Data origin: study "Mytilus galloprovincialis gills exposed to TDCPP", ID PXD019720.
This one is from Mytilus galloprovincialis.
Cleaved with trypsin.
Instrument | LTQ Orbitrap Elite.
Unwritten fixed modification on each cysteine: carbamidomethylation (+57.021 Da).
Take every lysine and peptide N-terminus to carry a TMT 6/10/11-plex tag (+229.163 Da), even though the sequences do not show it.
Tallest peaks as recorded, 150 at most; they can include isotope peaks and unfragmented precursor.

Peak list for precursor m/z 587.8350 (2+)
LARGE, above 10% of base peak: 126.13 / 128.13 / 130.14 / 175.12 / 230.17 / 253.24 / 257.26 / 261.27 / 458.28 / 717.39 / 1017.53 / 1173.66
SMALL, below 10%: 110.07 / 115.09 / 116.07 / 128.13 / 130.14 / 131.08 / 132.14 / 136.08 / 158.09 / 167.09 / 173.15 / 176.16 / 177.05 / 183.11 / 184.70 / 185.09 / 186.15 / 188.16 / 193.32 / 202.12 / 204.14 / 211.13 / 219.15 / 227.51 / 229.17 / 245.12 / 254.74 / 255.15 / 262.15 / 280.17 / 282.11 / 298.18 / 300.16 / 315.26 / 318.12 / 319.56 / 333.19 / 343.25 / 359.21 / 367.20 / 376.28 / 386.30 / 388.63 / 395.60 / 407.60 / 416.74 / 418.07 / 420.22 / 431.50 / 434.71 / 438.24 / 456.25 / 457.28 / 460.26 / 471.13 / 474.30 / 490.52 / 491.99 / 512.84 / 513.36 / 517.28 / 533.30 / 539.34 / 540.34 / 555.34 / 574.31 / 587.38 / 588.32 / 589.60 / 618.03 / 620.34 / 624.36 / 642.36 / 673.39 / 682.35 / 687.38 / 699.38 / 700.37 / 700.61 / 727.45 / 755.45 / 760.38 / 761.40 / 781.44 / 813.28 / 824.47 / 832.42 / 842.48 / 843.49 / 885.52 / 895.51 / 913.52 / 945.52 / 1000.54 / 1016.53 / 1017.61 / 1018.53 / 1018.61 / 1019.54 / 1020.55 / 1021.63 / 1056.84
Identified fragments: 175.12 y1+; 262.15 y2+; 333.19 y3+; 420.22 y4+; 533.30 y5+; 620.34 y6+; 717.39 y7+; 832.42 y8+; 343.25 b1+; 458.28 b2+; 555.34 b3+; 642.36 b4+; 755.45 b5+; 842.48 b6+; 913.52 b7+; 1000.54 b8+; 158.09 y1-NH3+; 245.12 y2-NH3+; 699.38 y7-H2O+; 700.37 y7-NH3+; 624.36 b4-H2O+; 824.47 b6-H2O+; 895.51 b7-H2O+; 315.26 a1+; 727.45 a5+; 885.52 a7+; 185.09 internal PS; 280.17 internal PSL-H2O; 298.18 internal PSL; 456.25 internal PSLSA; 230.17 cleaved tag; 126.13 tag reporter; 128.13 tag reporter; 128.13 tag reporter; 130.14 tag reporter; 130.14 tag reporter
Matches:
1. LDPSLSASR - secure, 99%
Elemental formula: C47[13C]4H88N13[15N]O17
Monoisotopic mass: 1173.6556 Da
Share of listed intensity explained: 57%
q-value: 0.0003
Protein: Spectrin alpha (MGAL_10B045158, A0A8B6D810)
Protein positions: 1039-1047
Taxon: Mytilus galloprovincialis
Stretches of unproven order: none